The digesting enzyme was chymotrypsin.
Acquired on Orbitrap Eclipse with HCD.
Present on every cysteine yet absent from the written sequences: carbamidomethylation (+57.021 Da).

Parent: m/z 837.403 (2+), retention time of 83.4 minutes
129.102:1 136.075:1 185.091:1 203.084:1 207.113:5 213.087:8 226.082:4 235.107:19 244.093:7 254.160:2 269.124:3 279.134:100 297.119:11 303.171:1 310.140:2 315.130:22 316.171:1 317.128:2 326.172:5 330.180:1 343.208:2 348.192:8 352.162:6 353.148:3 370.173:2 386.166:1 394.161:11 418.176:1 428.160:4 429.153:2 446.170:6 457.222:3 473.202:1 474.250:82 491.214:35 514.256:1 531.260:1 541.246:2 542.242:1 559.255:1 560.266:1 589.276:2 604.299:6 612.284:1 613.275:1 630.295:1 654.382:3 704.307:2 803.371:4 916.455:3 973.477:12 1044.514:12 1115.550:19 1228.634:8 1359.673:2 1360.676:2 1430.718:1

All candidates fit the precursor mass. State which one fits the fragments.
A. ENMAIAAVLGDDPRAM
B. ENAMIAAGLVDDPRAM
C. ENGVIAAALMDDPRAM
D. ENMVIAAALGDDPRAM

Answer B: ENAMIAAGLVDDPRAM.

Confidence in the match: 0.99
Peaks accounted for: [(474.250, "y4"), (315.130, "b3"), (1115.550, "y11"), (973.477, "y9"), (1044.514, "y10"), (297.119, "b3-18"), (213.087, "int(DP)"), (1228.634, "y12"), (244.093, "b2"), (446.170, "b4"), (428.160, "b4-18"), (226.082, "b2-18"), (803.371, "y7"), (457.222, "y4-17"), (916.455, "y8"), (317.128, "int(NAM)"), (589.276, "y5"), (1360.676, "y13+i"), (1359.673, "y13"), (254.160, "int(PR)"), (704.307, "y6"), (541.246, "b5-18"), (612.284, "b6-18"), (418.176, "a4"), (559.255, "b5"), (203.084, "y2-18"), (316.171, "int(AMI)"), (630.295, "b6"), (1430.718, "y14"), (531.260, "a5"), (185.091, "int(DP-28)")]